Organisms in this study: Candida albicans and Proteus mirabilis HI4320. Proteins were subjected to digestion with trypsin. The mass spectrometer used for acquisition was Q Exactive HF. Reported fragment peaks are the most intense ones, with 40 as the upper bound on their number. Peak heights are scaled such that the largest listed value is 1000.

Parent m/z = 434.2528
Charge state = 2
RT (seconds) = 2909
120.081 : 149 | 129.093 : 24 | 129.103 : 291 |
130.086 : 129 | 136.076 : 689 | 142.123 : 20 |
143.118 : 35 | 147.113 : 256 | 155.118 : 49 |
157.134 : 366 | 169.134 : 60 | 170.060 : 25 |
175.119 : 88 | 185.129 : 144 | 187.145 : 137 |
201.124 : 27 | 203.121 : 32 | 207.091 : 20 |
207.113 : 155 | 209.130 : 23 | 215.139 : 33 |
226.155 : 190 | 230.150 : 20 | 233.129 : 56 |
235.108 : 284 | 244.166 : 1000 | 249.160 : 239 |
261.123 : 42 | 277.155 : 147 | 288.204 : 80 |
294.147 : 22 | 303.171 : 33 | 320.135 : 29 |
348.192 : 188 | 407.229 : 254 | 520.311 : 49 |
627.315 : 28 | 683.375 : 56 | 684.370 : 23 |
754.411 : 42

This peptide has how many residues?
7 residues long.

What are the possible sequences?
LAYLYPK, high

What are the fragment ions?
129.103: y1-H2O | 130.086: y1-NH3 | 136.076: imm Y | 147.113: y1 | 157.134: a2 | 185.129: b2 | 207.113: int(AY-CO) | 226.155: y2-H2O | 233.129: int(YP-CO) | 235.108: int(AY) | 244.166: y2 | 249.160: int(YL-CO) | 261.123: int(YP) | 277.155: int(YL) | 348.192: b3 | 407.229: y3 | 520.311: y4 | 683.375: y5 | 754.411: y6